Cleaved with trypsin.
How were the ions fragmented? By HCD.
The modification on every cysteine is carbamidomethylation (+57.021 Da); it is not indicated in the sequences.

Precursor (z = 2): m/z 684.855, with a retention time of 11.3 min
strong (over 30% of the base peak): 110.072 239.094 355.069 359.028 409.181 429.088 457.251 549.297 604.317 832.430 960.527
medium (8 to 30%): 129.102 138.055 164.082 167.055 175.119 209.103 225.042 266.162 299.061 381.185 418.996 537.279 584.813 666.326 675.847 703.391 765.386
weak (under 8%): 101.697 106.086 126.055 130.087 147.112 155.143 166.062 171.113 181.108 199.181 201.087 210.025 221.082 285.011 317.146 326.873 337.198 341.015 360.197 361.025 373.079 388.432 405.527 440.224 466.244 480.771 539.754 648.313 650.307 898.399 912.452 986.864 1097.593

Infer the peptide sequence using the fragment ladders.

The precursor m/z of 684.855 at charge 2+ translates to a neutral mass of 1367.695 Da.

Starting from water plus a proton (19.018), the y series reads from the C-terminus:
y1 175.119: +156.101 = R
y3 360.197: +185.078 = possibly A + N, or G + Q
y4 457.251: +97.054 = P
y5 604.317: +147.066 = F
y6 703.391: +99.074 = V
y7 832.430: +129.039 = E
y8 960.527: +128.097 = K
y9 1097.593: +137.066 = H
Interval from the last y ion to the full peptide (MH+): 271.11 = possibly D + R

b series, read from the N-terminus, beginning at a proton (1.007):
b2 201.087: +200.080 = possibly A + E
b4 409.181: +208.094 = possibly A + H
b5 537.279: +128.098 = K
b6 666.326: +129.047 = E
b7 765.386: +99.060 = V
b8 912.452: +147.066 = F

Between the cleavages of b 201.087 and y 1097.593, by the precursor mass: 71.03 = A

So far the sequence reads [gap 200.080]AHKEVFP[gap 185.078]R, with masses in place of the unread parts.

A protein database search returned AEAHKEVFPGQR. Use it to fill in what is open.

Gap 200.080 -> AE (200.080)
Gap 185.078 -> GQ (185.080)
Whole peptide: calculated 1367.695 Da, measured 1367.695.

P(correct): 99%
Ion assignments:
* 175.119 = y_1 +R
* 360.197 = y_3 +GQ
* 457.251 = y_4 +P
* 604.317 = y_5 +F
* 703.391 = y_6 +V
* 832.430 = y_7 +E
* 960.527 = y_8 +K
* 480.771 = y_8^2+
* 1097.593 = y_9 +H
* 549.297 = y_9^2+
* 584.813 = y_10^2+ +A
* 201.087 = b_2 +AE
* 409.181 = b_4 +AH
* 537.279 = b_5 +K
* 666.326 = b_6 +E
* 765.386 = b_7 +V
* 912.452 = b_8 +F
* 440.224 = y_4-17
* 648.313 = b_6-18
* 381.185 = a_4
* 675.847 = precursor-18^2+
* 181.108 = internal AH-28
* 209.103 = internal AH
* 266.162 = internal HK
* 337.198 = internal AHK
* 466.244 = internal EAHK
* 110.072 = immonium H